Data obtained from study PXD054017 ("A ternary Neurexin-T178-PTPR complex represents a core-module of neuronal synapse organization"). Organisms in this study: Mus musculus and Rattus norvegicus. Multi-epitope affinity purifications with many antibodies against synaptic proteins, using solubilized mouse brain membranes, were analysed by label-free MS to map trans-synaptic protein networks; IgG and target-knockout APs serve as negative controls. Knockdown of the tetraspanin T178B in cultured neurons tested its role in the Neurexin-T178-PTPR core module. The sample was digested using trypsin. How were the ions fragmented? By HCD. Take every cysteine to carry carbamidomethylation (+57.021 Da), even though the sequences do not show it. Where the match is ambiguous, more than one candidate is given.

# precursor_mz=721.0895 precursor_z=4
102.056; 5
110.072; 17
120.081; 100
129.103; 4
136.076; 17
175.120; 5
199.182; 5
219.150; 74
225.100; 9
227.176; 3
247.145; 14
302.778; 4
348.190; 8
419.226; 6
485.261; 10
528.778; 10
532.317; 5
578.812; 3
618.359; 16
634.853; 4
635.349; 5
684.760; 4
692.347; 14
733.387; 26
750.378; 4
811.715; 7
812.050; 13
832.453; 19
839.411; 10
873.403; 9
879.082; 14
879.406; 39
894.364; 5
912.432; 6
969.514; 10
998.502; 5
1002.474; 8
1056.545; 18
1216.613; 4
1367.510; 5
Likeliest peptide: FVSDERYNENEDDLVSHVDGSVISR (prob. 0.90)
Modifications: none
Calculated monoisotopic mass: 2880.3162 Da
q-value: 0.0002
Neutral mass: 2880.329 Da
Peak annotations: y1 = 175.120, y6 = 618.359, y7 = 733.387, y8 = 832.453, y9 = 969.514, y9 2+ = 485.261, y10 = 1056.545, y10 2+ = 528.778, y12 2+ = 634.853, y21 3+ = 811.715, b2 = 247.145, b7-H2O = 879.406, a2 = 219.150, SH internal = 225.100, imm. E = 102.056, imm. H = 110.072, imm. F = 120.081, imm. Y = 136.076, y12 2+ iso1 = 635.349, y21 3+ iso1 = 812.050